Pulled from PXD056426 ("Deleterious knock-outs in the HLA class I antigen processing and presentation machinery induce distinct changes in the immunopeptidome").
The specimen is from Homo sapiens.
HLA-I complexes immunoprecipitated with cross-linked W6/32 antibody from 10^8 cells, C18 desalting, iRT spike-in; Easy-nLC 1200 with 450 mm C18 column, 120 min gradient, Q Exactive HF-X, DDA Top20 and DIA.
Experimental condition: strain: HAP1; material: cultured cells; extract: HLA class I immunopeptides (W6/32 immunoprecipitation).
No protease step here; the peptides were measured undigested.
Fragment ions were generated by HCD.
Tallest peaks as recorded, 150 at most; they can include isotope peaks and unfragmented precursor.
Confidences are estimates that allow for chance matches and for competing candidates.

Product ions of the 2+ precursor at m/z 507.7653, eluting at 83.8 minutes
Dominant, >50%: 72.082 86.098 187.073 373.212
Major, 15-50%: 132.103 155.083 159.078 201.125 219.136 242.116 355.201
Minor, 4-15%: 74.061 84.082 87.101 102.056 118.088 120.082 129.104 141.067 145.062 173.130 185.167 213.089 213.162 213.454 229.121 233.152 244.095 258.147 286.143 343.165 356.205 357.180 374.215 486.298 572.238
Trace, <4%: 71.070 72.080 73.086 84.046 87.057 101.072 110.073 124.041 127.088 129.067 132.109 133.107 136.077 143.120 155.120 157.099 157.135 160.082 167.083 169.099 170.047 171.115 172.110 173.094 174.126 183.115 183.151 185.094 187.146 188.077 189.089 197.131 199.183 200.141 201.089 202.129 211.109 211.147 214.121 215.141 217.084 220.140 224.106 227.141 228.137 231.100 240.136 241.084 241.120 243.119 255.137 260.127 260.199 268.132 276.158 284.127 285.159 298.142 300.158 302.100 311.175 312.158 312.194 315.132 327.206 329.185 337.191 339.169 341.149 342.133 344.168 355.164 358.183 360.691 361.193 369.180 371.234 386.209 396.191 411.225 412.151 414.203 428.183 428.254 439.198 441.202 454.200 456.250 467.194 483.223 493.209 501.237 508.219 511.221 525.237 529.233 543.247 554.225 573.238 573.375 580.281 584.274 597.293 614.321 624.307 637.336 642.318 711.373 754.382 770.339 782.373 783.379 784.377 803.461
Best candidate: GEVGADLPGSL (secure)
Molecular formula: C43H71N11O17; Monoisotopic mass: 1013.5029 Da; Mass error: +12.9 ppm; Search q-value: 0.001; From protein: Treslin (TICRR, Q7Z2Z1); Taxon: Homo sapiens; Residues the ladder does not order: G1-E2
Ions assigned: 72.082 V immonium; 73.086 V immonium iso1; 84.046 E-H2O immonium; 86.098 L/I immonium; 87.101 L/I immonium iso1; 101.072 internal-GA-CO; 102.056 E immonium; 127.088 internal-PG-CO; 129.067 internal-GA; 129.104 internal-VG-CO; 132.103 y1; 133.107 y1 iso1; 145.062 internal-GS; 155.083 internal-PG; 157.099 internal-VG; 159.078 a2; 160.082 a2 iso1; 183.151 internal-LP-CO; 187.073 b2; 188.077 b2 iso1; 201.125 y2-H2O; 202.129 y2-H2O iso1; 211.109 internal-EV-H2O; 211.147 internal-LP; 219.136 y2; 220.140 y2 iso1; 224.106 internal-PGS-H2O; 228.137 internal-VGA; 229.121 internal-EV; 242.116 internal-PGS; 243.119 internal-PGS iso1; 244.095 internal-GAD; 258.147 a3; 268.132 b3-H2O; 276.158 y3; 286.143 b3; 300.158 internal-ADL; 343.165 b4; 344.168 b4 iso1; 355.201 y4-H2O; 356.205 y4-H2O iso1; 357.180 internal-EVGA; 358.183 internal-EVGA iso1; 373.212 y4; 374.215 y4 iso1; 386.209 a5; 396.191 b5-H2O; 414.203 b5; 486.298 y5; 501.237 a6; 511.221 b6-H2O; 529.233 b6; 614.321 a7; 624.307 b7-H2O; 642.318 b7; 711.373 y8-H2O